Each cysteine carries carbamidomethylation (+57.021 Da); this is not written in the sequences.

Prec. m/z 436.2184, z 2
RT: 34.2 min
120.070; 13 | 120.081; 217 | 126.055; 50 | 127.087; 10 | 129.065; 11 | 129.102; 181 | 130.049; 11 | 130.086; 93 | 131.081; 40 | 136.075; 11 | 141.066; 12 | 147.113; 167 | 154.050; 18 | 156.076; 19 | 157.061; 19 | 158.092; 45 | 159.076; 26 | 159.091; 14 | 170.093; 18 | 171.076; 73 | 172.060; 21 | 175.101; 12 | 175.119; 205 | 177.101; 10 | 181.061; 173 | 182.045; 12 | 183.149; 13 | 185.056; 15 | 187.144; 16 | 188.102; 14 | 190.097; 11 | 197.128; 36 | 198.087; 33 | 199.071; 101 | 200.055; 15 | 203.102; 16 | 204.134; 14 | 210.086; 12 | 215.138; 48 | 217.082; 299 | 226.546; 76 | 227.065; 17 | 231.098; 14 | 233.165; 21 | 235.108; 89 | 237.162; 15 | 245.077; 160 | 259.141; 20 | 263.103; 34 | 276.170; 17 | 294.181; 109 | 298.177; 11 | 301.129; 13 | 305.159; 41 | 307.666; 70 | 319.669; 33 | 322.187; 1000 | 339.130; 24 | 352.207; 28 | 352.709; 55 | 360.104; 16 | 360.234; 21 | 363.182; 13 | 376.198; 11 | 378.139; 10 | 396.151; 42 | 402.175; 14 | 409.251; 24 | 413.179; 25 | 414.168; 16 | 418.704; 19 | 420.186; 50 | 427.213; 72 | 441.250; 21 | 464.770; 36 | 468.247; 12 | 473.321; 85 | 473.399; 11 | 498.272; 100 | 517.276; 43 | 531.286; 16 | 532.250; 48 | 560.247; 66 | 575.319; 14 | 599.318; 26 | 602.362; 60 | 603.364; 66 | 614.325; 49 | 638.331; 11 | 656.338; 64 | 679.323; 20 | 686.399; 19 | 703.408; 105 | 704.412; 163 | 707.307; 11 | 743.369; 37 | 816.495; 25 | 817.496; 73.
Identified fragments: y1 +K (147.113), y2 +F (294.181), y3 +F (441.250), y4 +G (498.272), y5 +T (599.318), y6 +G (656.338), y7 +S (743.369), y1-H2O (129.102), y1-NH3 (130.086), y2-H2O (276.170), y6-H2O (638.331), y6-H2O++ (319.669), y7-H2O++ (363.182), b2-H2O (198.087), b2-NH3 (199.071), b5-H2O (413.179), b6-H2O (560.247), a2 (188.102), parent-H2O++ (427.213), immonium F (120.081)
Putative IDs:
  QSGTGFFK: 99%
Modifications: none | Mass error: -1.5 ppm | Bonds covered: 7 of 7 | Protein match: Cell division protein FtsA (Ferpe_0379, H9UAH6) | Position in protein: 408-415 | Taxon: Fervidobacterium pennivorans | Stretches of unproven order: none

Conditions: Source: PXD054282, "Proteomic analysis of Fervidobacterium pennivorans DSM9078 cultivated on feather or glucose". The sample was prepared from Fervidobacterium pennivorans DSM 9078. The sample: strain: DSM 9078; genome: CP003260. The peptides result from digestion with trypsin. The mass spectrometer was Orbitrap Exploris 480.